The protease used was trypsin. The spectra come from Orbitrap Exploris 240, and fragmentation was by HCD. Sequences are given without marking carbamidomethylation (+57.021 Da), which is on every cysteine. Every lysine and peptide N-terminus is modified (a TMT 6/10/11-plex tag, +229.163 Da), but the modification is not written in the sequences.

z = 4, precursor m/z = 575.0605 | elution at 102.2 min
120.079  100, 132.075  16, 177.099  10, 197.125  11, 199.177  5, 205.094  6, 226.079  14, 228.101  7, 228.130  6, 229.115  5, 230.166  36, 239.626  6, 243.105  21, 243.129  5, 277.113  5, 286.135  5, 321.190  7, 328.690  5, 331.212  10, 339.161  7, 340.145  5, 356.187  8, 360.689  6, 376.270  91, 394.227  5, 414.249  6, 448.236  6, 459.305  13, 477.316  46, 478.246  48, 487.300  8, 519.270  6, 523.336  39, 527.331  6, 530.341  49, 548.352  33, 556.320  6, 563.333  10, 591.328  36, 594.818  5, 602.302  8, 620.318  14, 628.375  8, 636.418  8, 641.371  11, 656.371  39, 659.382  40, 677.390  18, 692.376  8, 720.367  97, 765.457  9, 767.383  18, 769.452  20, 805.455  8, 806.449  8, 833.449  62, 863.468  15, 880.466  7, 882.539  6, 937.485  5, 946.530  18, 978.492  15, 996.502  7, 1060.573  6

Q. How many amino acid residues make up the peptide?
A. Length: 16 residues.

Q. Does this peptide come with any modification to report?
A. Yes, it has oxidation on M2.

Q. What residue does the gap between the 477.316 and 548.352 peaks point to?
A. They sit 71.036 apart, and that matches alanine (A) (residue mass 71.037).

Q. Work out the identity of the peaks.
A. 376.27 [y(1) +K]; 477.32 [y(2) +T]; 548.35 [y(3) +A]; 677.39 [y(4) +E]; 996.50 [y(7) +DGF]; 331.21 [b(1) +T]; 478.25 [b(2) +M[Oxidation]]; 591.33 [b(3) +L]; 720.37 [b(4) +E]; 833.45 [b(5) +L]; 946.53 [b(6) +L]; 1060.57 [b(7) +N]; 459.31 [y(2)-H2O]; 530.34 [y(3)-H2O]; 659.38 [y(4)-H2O]; 806.45 [y(5)-H2O]; 863.47 [y(6)-H2O]; 978.49 [y(7)-H2O]; 414.25 [b(2)-CH4SO]; 527.33 [b(3)-CH4SO]; 656.37 [b(4)-CH4SO]; 769.45 [b(5)-CH4SO]; 882.54 [b(6)-CH4SO]; 563.33 [a(3)]; 692.38 [a(4)]; 805.46 [a(5)]; 177.10 [internal GF-CO]; 205.09 [internal GF]; 228.13 [internal LN]; 229.12 [internal LD]; 243.11 [internal NQ]; 243.13 [internal LE]; 277.11 [internal FE]; 286.14 [internal LDG]; 356.19 [internal LNQ]; 120.08 [immonium F]; 230.17 [cleaved tag]

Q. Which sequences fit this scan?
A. TM[Oxidation]LELLNQLDGFEATK
Assignment confidence: 99%